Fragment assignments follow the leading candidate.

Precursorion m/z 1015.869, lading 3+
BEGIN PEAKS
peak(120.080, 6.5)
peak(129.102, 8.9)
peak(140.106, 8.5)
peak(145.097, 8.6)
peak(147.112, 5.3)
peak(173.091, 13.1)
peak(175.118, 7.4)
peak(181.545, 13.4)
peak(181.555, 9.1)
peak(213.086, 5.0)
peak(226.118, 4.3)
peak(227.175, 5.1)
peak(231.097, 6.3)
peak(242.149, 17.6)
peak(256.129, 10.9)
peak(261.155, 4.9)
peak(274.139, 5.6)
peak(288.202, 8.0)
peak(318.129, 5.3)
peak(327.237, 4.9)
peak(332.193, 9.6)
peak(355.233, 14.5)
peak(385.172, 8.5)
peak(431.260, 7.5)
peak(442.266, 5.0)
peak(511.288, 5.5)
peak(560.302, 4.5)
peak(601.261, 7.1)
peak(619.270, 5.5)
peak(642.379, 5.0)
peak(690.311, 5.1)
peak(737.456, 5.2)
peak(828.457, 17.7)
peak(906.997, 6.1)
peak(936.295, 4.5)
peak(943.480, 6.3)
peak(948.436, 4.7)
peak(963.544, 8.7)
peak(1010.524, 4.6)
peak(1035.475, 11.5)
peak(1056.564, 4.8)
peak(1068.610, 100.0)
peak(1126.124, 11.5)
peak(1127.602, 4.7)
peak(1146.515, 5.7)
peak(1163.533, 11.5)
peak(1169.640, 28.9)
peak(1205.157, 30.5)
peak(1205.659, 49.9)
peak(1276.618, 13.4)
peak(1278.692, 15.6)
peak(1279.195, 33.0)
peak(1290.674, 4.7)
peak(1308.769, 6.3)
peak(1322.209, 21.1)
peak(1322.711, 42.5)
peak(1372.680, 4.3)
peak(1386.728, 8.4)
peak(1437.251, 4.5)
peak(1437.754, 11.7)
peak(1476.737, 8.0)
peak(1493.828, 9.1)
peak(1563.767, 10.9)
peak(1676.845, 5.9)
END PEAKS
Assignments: y1 +R (175.118) | y2 +I (288.202) | y7 (828.457) | y8 +D (943.480) | y9 +L (1056.564) | y10 +A (1127.602) | y14 (1493.828) | y16^2 +YR (906.997) | y17^2 +L (963.544) | y19^2 +PI (1068.610) | y20^2 +D (1126.124) | y21^2 +S (1169.640) | y22^2 +A (1205.157) | y23^2 +F (1278.692) | y24^2 +S (1322.209) | y25^2 +E (1386.728) | y26^2 +T (1437.251) | b2 +TA (173.091) | b3 +T (274.139) | b3-H2O (256.129) | b4-H2O (385.172) | b6-H2O (619.270) | b7-H2O (690.311) | a2 (145.097) | int. DP (213.086) | int. IL (227.175) | int. TE (231.097) | int. AVA (242.149) | int. TES (318.129) | int. AVAL (355.233) | immonium F (120.080) | y22^2 iso1 (1205.659) | y23^2 iso1 (1279.195) | y24^2 iso1 (1322.711) | y26^2 iso1 (1437.754)
Possible identities:
#1 TATESFASDPILYRPVAVALDTK(fo)GPEIR (65%)
#2 TATESFASDPILYRPVAVALDT(fo)KGPEIR (10%)
Too few site-determining ions to place the modification firmly.
Precursor neutral mass: 3044.585 Da

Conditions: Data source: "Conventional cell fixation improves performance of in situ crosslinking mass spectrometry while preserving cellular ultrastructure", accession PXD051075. The study covers Escherichia coli and Homo sapiens. Conditions of this sample: strain: A549; material: cells; treatment: 4% formaldehyde fixation; dose: 1 mM labeling reagent; time: 30 min labeling; medium: Ham's F-12K with 10% FBS. The proteins had been digested by trypsin. Spectra were acquired by HCD fragmentation; the instrument was Orbitrap Eclipse.